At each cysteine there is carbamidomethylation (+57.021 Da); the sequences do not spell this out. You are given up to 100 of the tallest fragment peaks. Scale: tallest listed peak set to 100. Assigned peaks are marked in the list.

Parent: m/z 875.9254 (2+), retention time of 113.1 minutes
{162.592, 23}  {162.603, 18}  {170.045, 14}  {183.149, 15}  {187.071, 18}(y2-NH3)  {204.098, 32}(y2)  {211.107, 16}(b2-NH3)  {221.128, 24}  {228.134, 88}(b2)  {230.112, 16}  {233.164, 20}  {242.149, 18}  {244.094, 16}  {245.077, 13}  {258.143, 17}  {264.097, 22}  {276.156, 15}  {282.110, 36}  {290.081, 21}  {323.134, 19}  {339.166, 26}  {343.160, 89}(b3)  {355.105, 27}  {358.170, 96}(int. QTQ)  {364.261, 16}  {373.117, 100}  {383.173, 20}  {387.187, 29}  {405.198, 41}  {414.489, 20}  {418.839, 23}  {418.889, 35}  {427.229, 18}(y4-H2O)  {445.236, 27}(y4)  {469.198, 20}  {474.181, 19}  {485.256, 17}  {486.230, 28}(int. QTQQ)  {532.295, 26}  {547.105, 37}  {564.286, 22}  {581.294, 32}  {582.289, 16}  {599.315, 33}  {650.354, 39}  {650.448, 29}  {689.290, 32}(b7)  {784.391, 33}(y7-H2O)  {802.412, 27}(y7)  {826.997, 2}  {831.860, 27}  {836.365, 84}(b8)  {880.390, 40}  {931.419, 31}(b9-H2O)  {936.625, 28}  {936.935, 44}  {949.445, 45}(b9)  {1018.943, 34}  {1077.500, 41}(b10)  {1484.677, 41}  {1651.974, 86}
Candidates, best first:
- VQDMGSAFIQTQQLNA, probability 99%
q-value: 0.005; Measured neutral mass: 1749.836 Da; Cleavage: one end was not made by the enzyme; Residues the ladder does not order: V1-Q2, M4-A7, T11-Q12, Q13-L14, N15-A16

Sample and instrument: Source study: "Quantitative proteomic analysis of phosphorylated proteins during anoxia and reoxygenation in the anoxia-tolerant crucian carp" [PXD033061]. Sample source (organism): Carassius carassius. Sample details: material: brain; extract: phosphopeptides (TiO2 enrichment). Cleavage enzyme: trypsin. The measurements were made on Q Exactive.